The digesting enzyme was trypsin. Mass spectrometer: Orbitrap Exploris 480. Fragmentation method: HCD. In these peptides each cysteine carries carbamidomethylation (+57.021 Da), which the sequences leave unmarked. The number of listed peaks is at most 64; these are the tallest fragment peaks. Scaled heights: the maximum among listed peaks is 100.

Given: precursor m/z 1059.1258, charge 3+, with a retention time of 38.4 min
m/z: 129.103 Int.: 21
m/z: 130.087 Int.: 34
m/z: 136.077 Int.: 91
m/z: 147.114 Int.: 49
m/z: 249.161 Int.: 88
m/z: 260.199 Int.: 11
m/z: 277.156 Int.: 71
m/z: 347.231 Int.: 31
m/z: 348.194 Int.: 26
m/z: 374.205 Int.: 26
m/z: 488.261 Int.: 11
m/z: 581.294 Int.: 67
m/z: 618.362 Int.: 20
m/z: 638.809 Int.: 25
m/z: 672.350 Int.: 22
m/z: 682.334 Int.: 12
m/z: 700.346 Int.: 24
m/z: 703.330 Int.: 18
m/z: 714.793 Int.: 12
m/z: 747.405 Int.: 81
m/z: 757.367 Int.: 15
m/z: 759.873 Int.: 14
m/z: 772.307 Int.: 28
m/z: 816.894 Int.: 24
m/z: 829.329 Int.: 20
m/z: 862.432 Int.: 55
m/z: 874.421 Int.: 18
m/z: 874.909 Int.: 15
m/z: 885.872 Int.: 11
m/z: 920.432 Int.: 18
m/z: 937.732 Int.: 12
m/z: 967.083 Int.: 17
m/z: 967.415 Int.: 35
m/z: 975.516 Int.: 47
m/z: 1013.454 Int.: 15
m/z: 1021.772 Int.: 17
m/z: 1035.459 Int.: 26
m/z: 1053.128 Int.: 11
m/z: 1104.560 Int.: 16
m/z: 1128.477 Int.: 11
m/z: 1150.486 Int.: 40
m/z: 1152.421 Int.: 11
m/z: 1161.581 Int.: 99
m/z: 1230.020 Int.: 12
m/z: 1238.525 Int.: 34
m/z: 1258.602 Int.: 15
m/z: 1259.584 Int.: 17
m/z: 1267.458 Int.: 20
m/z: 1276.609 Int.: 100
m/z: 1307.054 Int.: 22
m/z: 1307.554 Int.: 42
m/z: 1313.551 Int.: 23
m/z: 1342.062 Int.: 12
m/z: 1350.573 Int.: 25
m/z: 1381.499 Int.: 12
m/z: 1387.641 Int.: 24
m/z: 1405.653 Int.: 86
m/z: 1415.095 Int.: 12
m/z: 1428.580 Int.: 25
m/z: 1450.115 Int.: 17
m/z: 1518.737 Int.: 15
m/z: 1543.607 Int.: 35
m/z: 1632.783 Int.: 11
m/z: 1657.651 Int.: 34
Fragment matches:
| m/z | ion |
|---|---|
| 129.103 | y1-H2O |
| 130.087 | y1-NH3 |
| 136.077 | Imm-Y |
| 147.114 | y1 |
| 249.161 | a2 |
| 260.199 | y2 |
| 277.156 | b2 |
| 347.231 | y3 |
| 348.194 | b3 |
| 374.205 | y6(2+) |
| 488.261 | y8(2+) |
| 581.294 | y10(2+) |
| 618.362 | y5 |
| 638.809 | y11(2+) |
| 672.350 | a6 |
| 682.334 | b6-H2O |
| 700.346 | b6 |
| 703.330 | y12(2+) |
| 714.793 | b12(2+) |
| 747.405 | y6 |
| 757.367 | b7 |
| 759.873 | y13(2+) |
| 772.307 | b13(2+) |
| 816.894 | y14(2+) |
| 829.329 | b14(2+) |
| 862.432 | y7 |
| 885.872 | b15(2+) |
| 920.432 | b8 |
| 967.083 | y25(3+) |
| 967.415 | y25(3+) isotope |
| 975.516 | y8 |
| 1013.454 | y17(2+) |
| 1035.459 | b9 |
| 1053.128 | precursor-H2O(3+) |
| 1104.560 | y9 |
| 1128.477 | y19(2+) |
| 1150.486 | b10 |
| 1161.581 | y10 |
| 1230.020 | y21-NH3(2+) |
| 1238.525 | y21(2+) |
| 1258.602 | y11-H2O |
| 1259.584 | y11-NH3 |
| 1276.609 | y11 |
| 1307.054 | y22(2+) |
| 1307.554 | y22(2+) isotope |
| 1313.551 | b11 |
| 1342.062 | y23-NH3(2+) |
| 1350.573 | y23(2+) |
| 1387.641 | y12-H2O |
| 1405.653 | y12 |
| 1415.095 | b24(2+) |
| 1428.580 | b12 |
| 1450.115 | y25(2+) |
| 1518.737 | y13 |
| 1543.607 | b13 |
| 1632.783 | y14 |
| 1657.651 | b14 |
Sequence: LYAQSHGYDDYDDNLEDGEIDERDSLK, very strong, 99%
Order taken from the database: L1-Y2, R23-D24